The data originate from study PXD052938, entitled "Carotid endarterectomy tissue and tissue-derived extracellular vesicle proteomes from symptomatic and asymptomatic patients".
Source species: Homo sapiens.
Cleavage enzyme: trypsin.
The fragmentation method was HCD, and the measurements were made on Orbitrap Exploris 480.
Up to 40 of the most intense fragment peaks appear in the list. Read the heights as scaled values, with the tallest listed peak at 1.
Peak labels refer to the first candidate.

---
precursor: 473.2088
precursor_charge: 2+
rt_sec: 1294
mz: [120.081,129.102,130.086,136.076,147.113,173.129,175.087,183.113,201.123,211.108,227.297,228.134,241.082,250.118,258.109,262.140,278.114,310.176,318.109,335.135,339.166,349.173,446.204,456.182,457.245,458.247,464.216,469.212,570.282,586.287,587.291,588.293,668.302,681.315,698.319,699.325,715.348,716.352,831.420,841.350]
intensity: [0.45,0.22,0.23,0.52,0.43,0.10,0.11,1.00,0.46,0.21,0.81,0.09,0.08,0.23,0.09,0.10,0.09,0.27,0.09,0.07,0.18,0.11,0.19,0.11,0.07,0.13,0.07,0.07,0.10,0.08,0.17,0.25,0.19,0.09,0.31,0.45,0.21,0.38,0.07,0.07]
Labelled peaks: immonium F 120.08 | y1-H2O 129.10 | y1-NH3 130.09 | immonium Y 136.08 | y1 147.11 | a2 250.12 | y2 262.14 | b2 278.11 | b3-NH3 318.11 | b3 335.14 | y3-H2O 446.20 | y3 464.22 | y5 668.30
Peptide call: NYGFW[Oxidation]DK
Confidence in the match: 0.90
Formula: C45H56N10O13
Monoisotopic mass: 944.4028 Da
Error: +0.2 ppm
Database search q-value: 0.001
Protein match: Hyaluronan and proteoglycan link protein 1 (HAPLN1, P10915)
Residues: 237-243
Protein's organism: Homo sapiens